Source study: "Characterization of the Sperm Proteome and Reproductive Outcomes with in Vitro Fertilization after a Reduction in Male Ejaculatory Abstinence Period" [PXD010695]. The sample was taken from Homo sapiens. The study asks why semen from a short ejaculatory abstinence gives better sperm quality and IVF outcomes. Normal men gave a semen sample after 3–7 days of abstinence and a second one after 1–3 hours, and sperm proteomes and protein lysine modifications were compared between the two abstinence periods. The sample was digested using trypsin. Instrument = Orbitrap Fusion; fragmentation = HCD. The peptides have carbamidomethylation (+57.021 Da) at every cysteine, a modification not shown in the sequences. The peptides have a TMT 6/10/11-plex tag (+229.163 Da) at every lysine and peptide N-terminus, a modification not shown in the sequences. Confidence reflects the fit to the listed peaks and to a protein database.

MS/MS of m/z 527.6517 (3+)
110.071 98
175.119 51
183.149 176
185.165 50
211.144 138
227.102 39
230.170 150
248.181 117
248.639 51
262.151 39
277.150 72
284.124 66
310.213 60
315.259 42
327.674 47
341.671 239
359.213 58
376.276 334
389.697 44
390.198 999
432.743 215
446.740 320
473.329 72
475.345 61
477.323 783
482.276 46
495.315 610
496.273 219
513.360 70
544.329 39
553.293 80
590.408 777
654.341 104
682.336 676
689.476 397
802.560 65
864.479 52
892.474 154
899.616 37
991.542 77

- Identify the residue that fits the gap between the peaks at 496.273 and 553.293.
  For a gap of 57.020, the match is glycine (G), with residue mass 57.021.

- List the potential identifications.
  EHGEPLVITK
Assignment confidence: 99%
Also possible: -

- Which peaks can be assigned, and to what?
  b5++ at 390.198; y2+ at 477.323; y3+ at 590.408; b4+ at 682.336; y4+ at 689.476; y1+ at 376.276; b6++ at 446.740; b4++ at 341.671; b2+ at 496.273; internal PL-CO at 183.149; b6+ at 892.474; intact tag at 230.170; internal PL at 211.144; a4+ at 654.341; immonium H at 110.071; b3+ at 553.293; b7+ at 991.542; b3++ at 277.150; internal GEP at 284.124; y5+ at 802.560; internal PLV at 310.213; b1+ at 359.213; a6+ at 864.479; b2++ at 248.639; internal EP at 227.102; y6+ at 899.616

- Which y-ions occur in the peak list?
  y1, y2, y3, y4, y5 and y6.

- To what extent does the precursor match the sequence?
  A theoretical m/z of 527.6519 puts the error at -0.4 ppm.

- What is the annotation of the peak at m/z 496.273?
  The ion observed at m/z 496.273 is b2+. It represents the first 2 residues (EH), charge 1+.